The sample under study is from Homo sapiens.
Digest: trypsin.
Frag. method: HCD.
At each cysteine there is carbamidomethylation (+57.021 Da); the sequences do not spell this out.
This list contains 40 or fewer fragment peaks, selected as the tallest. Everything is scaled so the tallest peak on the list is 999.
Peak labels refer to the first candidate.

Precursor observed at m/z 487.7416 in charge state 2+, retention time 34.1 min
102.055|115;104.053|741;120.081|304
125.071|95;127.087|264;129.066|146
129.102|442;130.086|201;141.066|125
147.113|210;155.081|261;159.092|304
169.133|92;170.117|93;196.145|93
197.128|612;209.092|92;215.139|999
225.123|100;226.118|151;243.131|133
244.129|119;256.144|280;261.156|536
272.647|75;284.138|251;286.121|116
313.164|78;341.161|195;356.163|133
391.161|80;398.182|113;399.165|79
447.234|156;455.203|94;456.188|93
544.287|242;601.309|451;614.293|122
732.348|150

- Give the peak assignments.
  215.139 a2
104.053 M immonium
261.156 y2
601.309 y5
129.102 y1-H2O
159.092 W immonium
256.144 int PW-CO
127.087 int GP-CO
155.081 int GP
284.138 int PW
544.287 y4
147.113 y1
130.086 y1-NH3
341.161 int GPW
447.234 y3
732.348 y6
243.131 b2
356.163 b3-H2O
244.129 y2-NH3
286.121 int MGP
102.055 a1
398.182 int PWN
225.123 b2-H2O
455.203 int GPWN
272.647 y4++

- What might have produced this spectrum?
  ELMGPWNK [very high, 99%]

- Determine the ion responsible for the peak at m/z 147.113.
  At m/z 147.113: y1, corresponding to the last residue (K), charge 1+.

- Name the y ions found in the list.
  y1, y2, y3, y4, y5 and y6.

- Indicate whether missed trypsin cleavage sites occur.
  It has none.